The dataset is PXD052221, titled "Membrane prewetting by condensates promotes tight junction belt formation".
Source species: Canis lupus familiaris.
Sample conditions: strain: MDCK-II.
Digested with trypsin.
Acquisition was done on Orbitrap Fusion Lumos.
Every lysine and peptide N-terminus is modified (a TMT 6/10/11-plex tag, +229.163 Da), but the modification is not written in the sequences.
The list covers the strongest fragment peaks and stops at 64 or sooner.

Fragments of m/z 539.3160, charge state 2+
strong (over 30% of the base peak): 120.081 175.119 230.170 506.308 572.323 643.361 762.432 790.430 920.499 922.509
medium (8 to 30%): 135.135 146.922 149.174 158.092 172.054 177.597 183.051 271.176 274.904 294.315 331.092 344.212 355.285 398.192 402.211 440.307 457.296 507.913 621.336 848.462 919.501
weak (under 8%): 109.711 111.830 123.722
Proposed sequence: NIDAFIR
Certainty: almost certain, 99%
PTMs: only the fixed ones; Molecular formula: C46[13C]4H81N12[15N]O13; Precursor mass error: -0.6 ppm; Cleavages seen: 6 of 6; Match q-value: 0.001; Observed mass: 1076.617 Da; Order taken from the database: none
Peak labels:
175.119	y1
506.308	y4
621.336	y5
344.212	b1
457.296	b2
572.323	b3
643.361	b4
790.430	b5
158.092	y1-17
271.176	y2-17
762.432	a5
120.081	imm F
230.170	intact tag